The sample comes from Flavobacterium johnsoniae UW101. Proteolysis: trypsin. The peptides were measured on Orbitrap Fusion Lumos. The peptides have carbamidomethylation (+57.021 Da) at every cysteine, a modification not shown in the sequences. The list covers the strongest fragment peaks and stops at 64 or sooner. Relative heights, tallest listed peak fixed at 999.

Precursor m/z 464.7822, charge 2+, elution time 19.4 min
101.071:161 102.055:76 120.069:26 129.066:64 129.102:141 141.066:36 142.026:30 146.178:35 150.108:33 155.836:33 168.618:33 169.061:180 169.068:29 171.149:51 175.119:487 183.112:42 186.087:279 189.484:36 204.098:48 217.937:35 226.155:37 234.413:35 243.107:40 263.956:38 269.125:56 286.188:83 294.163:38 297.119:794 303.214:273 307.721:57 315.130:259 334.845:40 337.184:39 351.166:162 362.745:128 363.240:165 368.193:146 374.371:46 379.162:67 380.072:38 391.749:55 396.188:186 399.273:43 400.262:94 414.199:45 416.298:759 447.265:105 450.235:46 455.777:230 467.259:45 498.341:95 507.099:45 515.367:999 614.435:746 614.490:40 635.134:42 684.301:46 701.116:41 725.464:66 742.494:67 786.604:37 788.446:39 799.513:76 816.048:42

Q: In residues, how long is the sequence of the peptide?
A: Peptide length = 8 residues.

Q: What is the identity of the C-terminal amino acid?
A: R = arginine.

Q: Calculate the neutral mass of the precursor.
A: Taking the proton mass 1.00728 off the m/z and then multiplying by 2 gives 927.550 Da.

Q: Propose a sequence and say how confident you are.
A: EGQVVLKR
Reliability: very high, 99%

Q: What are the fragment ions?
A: Q immonium = 101.071, a1 = 102.055, b2-H2O = 169.061, y1 = 175.119, int GQ = 186.087, y2-NH3 = 286.188, b3-H2O = 297.119, y2 = 303.214, y5^2 = 307.721, b3 = 315.130, y6-NH3^2 = 363.240, y7-NH3^2 = 391.749, b4-H2O = 396.188, y3-NH3 = 399.273, y7^2 = 400.262, b4 = 414.199, y3 = 416.298, prec-H2O^2 = 455.777, y4-NH3 = 498.341, y4 = 515.367, y5 = 614.435, y6-NH3 = 725.464, y6 = 742.494, y7 = 799.513

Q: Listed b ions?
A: b3 and b4.

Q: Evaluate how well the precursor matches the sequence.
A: The theoretical value, m/z 464.7824, yields a relative error of -0.3 ppm.

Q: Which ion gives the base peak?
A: m/z 515.367 = y4; the last 4 residues (VLKR), charge 1+.